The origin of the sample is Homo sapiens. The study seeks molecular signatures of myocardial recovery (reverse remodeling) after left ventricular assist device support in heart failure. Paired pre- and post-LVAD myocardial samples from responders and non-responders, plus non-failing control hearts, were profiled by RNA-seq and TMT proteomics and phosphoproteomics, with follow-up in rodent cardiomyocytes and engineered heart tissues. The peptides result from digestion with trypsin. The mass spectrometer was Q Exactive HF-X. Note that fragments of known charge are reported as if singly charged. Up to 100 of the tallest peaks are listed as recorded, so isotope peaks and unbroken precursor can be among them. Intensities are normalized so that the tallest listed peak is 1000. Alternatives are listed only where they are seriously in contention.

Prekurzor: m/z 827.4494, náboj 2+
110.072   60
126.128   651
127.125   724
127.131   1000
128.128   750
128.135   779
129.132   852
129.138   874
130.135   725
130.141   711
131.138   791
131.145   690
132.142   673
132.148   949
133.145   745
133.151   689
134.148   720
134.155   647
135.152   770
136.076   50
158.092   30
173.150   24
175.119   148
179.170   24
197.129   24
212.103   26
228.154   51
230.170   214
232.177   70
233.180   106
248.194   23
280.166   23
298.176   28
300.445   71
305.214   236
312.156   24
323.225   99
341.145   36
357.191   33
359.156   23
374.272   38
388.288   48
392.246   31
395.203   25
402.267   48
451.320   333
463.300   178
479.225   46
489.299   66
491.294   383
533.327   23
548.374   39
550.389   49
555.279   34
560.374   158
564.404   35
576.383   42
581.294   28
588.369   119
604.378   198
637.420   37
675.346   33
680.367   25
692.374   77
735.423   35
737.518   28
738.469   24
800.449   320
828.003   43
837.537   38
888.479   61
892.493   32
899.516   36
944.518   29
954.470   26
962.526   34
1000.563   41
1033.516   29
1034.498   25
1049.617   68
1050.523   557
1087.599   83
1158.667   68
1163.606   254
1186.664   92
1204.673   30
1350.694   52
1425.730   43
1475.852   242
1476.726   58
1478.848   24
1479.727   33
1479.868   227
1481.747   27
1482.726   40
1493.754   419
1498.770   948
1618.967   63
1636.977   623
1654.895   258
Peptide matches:
1) (+304.21)-WLPSSSPVTGYR (confidence 0.99)
Modified residues: a TMTpro tag on the N-terminus
Chemical formula: C70[13C]7H117N17[15N]2O21
Intensity explained: 73%
Bonds covered: 5 of 11
Protein: Fibronectin (FN1, P02751)
Location: 1653-1664
Stretches of unproven order: P3-S6, P7-T9, G10-Y11
Fragment assignments: 127.131 tag reporter, 132.148 tag reporter, 129.138 tag reporter, 129.132 tag reporter, 131.138 tag reporter, 128.135 tag reporter, 135.152 tag reporter, 128.128 tag reporter, 133.145 tag reporter, 130.135 tag reporter, 127.125 tag reporter, 134.148 tag reporter, 130.141 tag reporter, 131.145 tag reporter, 133.151 tag reporter, 132.142 tag reporter, 126.128 tag reporter, 134.155 tag reporter, 1050.523 y10, 491.294 b1, 1163.606 y11, 305.214 whole tag, 604.378 b2, 463.300 a1, 175.119 y1, 692.374 y6, 136.076 imm. Y, 479.225 y4-17, 576.383 a2, 962.526 b6, 555.279 PSSSPV internal, 675.346 y6-17, 158.092 y1-17, 944.518 b6-18, 298.176 LPS internal, 395.203 y3, 359.156 PSSS internal, 280.166 LPS-18 internal